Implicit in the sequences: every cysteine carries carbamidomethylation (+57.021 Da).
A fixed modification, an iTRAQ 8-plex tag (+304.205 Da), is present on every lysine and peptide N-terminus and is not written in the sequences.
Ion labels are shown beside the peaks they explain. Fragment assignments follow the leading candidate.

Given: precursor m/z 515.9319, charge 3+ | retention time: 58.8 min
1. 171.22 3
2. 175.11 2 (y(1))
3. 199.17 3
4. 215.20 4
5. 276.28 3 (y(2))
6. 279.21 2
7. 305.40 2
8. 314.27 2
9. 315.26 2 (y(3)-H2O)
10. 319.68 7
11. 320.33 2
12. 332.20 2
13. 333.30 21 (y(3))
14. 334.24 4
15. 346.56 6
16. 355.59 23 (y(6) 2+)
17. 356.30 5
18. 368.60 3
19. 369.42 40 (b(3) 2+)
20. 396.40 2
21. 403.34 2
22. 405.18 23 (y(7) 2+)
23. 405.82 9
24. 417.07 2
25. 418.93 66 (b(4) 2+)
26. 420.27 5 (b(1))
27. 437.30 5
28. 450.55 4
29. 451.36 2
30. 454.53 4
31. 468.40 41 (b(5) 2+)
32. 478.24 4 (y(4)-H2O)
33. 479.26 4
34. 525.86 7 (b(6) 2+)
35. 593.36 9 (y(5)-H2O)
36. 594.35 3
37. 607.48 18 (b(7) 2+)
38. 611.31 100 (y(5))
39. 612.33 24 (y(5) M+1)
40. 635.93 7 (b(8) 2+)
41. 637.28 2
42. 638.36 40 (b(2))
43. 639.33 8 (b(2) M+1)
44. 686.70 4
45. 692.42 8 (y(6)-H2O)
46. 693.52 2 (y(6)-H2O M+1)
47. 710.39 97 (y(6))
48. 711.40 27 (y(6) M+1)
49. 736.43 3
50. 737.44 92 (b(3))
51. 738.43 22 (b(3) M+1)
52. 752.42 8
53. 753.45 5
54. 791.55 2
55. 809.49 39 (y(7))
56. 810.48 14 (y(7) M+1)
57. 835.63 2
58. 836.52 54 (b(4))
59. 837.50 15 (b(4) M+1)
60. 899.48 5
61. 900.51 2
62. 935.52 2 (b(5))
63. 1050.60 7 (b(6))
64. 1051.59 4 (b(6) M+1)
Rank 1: DW[+31.9898]VVVDYGTR [good, 90%]
Mods: dioxidation on W2
Theoretical neutral mass: 1544.7778 Da
Share of listed intensity explained: 88%
Bond coverage: 9 of 9
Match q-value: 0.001
Protein: Alpha-mannosidase 2 (Man2a1, P28494)
Neutral mass: 1544.774 Da
Order not shown by the fragments: none

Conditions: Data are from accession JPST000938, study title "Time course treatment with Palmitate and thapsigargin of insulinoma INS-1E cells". The sample derives from Rattus rattus. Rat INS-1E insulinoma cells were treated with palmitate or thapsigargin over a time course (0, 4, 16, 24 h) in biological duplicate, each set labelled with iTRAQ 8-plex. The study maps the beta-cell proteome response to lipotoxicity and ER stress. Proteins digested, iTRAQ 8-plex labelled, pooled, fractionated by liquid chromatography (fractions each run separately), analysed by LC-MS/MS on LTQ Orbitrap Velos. Sample details: material: INS-1E insulinoma cells; strain: INS-1E. The peptides result from digestion with trypsin. MS instrument: LTQ Orbitrap Velos | fragmentation: CID. Low-resolution MS/MS; allow 0.5 m/z on fragment masses.